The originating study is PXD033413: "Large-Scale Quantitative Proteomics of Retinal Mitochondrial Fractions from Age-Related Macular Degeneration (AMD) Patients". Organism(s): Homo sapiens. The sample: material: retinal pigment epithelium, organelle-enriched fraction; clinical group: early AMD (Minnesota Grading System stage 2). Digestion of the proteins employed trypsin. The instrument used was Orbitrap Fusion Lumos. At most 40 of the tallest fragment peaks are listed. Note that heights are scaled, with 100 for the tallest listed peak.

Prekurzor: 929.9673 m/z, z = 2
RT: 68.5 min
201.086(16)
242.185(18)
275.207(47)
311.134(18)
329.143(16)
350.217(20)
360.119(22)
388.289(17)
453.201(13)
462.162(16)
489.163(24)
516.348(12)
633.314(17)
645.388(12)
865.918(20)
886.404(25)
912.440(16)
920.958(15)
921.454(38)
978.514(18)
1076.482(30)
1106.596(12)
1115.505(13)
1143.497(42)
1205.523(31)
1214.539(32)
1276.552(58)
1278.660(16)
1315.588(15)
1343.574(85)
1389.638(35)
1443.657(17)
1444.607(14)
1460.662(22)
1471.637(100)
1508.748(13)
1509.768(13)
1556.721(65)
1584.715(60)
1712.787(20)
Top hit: (+42.01)-GEMEQLRQEAEQLKK
Match probability: 99%
Close rivals: none close
Modifications: acetylation on the N-terminus
Formula: C77H131N23O28S
Backbone bonds with an ion: 8 of 14
Neutral mass: 1857.920 Da
Order not fixed by the main ion series: G1-M3, Q5-R7, Q8-E9
Annotated peaks: y2+ (275.207), y3+ (388.289), y4+ (516.348), y5+ (645.388), b3+ (360.119), b4+ (489.163), b7+ (886.404), b9+ (1143.497), b10+ (1214.539), b11+ (1343.574), b12+ (1471.637), b13+ (1584.715), a2+ (201.086), a9+ (1115.505), a11+ (1315.588), a13+ (1556.721), parent-H2O++ (920.958), parent-NH3++ (921.454), internal LK (242.185), internal QEA-H2O (311.134), internal QEA (329.143)